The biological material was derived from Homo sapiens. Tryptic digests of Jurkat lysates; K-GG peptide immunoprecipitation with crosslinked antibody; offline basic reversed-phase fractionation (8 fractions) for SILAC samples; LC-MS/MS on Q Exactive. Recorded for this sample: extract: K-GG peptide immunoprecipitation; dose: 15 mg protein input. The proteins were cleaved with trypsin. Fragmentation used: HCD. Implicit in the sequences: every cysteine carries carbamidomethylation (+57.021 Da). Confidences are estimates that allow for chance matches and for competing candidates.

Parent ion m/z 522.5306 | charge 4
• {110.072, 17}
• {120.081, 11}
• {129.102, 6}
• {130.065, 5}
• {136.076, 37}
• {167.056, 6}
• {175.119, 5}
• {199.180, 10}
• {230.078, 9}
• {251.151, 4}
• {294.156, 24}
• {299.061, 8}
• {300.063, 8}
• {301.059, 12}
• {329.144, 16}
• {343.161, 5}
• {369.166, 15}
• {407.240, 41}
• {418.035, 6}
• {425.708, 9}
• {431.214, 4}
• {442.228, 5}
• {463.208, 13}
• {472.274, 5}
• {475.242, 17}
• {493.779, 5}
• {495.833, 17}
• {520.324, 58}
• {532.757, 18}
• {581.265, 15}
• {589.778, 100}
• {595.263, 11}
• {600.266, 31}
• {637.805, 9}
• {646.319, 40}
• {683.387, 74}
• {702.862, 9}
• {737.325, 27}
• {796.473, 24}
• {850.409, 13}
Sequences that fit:
* [Carbamyl]-LHLIYLINDVLHHCQR (prob. 0.99)
Modifications: carbamylation on the N-terminus
Chemical formula: C93H147N29O24S
Bond coverage: 13 of 15
Protein match: Calcium homeostasis endoplasmic reticulum protein (CHERP, Q8IWX8)
Taxon: Homo sapiens
Order not shown by the fragments: L1-H2, C14-Q15
Fragment assignments: 110.072 = H immonium, 129.102 = a1, 136.076 = Y immonium, 175.119 = y1, 230.078 = internal ND, 251.151 = internal HL, 294.156 = b2, 329.144 = internal NDV, 343.161 = internal IND, 369.166 = y5++, 407.240 = b3, 425.708 = y6++, 431.214 = y10+++, 442.228 = internal INDV, 463.208 = y3, 475.242 = y7++, 520.324 = b4, 532.757 = y8++, 581.265 = y9-NH3++, 589.778 = y9++, 600.266 = y4, 637.805 = y10-NH3++, 646.319 = y10++, 683.387 = b5, 702.862 = y11++, 737.325 = y5, 796.473 = b6, 850.409 = y6